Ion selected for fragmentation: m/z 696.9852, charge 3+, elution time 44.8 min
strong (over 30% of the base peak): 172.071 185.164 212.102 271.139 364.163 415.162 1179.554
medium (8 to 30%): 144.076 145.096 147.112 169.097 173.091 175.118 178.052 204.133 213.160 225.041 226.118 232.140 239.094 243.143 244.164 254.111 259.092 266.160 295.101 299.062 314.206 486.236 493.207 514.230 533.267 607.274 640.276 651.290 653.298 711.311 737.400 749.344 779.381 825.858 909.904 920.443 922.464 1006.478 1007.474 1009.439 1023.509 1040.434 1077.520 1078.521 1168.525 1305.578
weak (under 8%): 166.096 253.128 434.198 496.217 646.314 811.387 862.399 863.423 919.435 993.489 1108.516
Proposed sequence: NGVPAMDVHKDDVAFEC(+57.02)GK
Assignment confidence: firm
PTMs: carbamidomethylation on C17 | Chemical formula: C88H137N25O30S2 | Matched intensity: 52% | Backbone bonds with an ion: 12 of 18 | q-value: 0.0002 | Taxon: Nitrospira moscoviensis | Precursor neutral mass: 2087.934 Da | Stretches of unproven order: N1-G2, P4-A5, M6-V8, D11-V13
Ion assignments: 144.08 -> a2, 147.11 -> y1, 169.10 -> PA internal, 172.07 -> b2, 204.13 -> y2, 243.14 -> a3, 253.13 -> b3-H2O, 254.11 -> b3-NH3, 266.16 -> HK internal, 271.14 -> b3, 364.16 -> y3, 415.16 -> PAMD internal, 493.21 -> y4, 496.22 -> HKDD internal, 514.23 -> PAMDV internal, 640.28 -> y5, 651.29 -> PAMDVH internal, 653.30 -> y11 2+, 711.31 -> y6, 825.86 -> y14 2+, 909.90 -> y16 2+, 1040.43 -> y9, 1168.53 -> y10, 1305.58 -> y11
Likely interfering peptide: LVTASGITDVSDGR, charge 2, m/z 695.86; its peaks: 175.12 -> y1, 213.16 -> b2, 232.14 -> y2, 314.21 -> b3, 434.20 -> y4, 533.27 -> y5, 749.34 -> y7, 1006.48 -> y10

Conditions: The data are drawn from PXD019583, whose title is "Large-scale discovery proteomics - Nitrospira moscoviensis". Biological source: Nitrospira moscoviensis. Peptides were generated by digestion with trypsin. Mass spectrometer used: Q Exactive.